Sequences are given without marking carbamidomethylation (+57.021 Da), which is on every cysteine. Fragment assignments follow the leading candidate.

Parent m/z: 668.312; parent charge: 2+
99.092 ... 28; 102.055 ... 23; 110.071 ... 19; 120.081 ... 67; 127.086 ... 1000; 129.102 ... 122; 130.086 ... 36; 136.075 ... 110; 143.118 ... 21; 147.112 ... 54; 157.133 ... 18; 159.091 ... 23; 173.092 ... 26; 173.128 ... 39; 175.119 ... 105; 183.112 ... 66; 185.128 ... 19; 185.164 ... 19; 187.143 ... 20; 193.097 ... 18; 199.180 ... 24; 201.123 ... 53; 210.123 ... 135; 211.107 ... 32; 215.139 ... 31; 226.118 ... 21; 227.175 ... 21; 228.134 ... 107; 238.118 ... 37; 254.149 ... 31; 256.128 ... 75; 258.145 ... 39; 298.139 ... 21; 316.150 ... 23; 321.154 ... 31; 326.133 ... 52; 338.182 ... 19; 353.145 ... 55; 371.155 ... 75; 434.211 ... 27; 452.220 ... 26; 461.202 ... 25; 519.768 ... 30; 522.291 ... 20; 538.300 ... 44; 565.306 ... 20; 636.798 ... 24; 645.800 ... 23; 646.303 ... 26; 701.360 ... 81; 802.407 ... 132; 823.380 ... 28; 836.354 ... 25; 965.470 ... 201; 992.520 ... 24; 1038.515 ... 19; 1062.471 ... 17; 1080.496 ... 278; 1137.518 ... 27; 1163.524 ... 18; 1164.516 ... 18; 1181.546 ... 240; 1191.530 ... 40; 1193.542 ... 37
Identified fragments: 102.055 = a_1 | 136.075 = imm. Y | 175.119 = y_1 | 256.128 = a_3 | 321.154 = y_2-NH3 | 338.182 = y_2 | 353.145 = b_4-H2O | 371.155 = b_4 | 538.300 = y_4 | 701.360 = y_5 | 802.407 = y_6 | 965.470 = y_7
Sequences that fit: {"EGPSYTYTVYR": "99%"}
Modifications: none
Molecular formula: C61H86N14O20
Calculated monoisotopic mass: 1334.6143 Da
Matched intensity: 23%
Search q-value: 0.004

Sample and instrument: The protease here was trypsin. MS/MS on Q Exactive Plus, fragmentation by HCD.